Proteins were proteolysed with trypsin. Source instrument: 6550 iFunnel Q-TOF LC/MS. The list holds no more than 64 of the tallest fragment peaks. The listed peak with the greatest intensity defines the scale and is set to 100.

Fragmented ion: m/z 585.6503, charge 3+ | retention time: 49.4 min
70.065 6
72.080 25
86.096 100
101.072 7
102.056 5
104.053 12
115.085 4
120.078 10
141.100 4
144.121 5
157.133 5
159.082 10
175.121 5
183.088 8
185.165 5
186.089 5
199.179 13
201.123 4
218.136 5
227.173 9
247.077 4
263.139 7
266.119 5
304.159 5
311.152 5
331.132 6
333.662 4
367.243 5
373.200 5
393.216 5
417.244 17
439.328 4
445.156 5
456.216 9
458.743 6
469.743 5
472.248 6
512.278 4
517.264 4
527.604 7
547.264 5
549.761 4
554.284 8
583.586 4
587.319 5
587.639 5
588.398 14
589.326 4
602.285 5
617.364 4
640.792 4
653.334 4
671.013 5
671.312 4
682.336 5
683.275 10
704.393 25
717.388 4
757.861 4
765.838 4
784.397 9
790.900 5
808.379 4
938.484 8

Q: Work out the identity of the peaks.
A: 175.121 y1, 304.159 y2, 417.244 y3, 617.364 y5, 704.393 y6, 227.173 b2, 439.328 b4, 784.397 b7, 938.484 b9, 199.179 a2, 201.123 int LS, 445.156 int VDDD, 70.065 imm. P, 72.080 imm. V, 86.096 imm. L/I, 102.056 imm. E

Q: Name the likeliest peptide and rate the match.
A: ILIVDDDPGLSSLLER - near certain, 99%

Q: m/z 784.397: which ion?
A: That peak, m/z 784.397, is b7: the first 7 residues (ILIVDDD), charge 1+.

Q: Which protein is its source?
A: DNA-binding dual transcriptional regulator OmpR (ompR, Q88R87), residues 13 to 28.

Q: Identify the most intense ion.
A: m/z 86.096 represents imm. L/I, namely the immonium ion of leucine or isoleucine.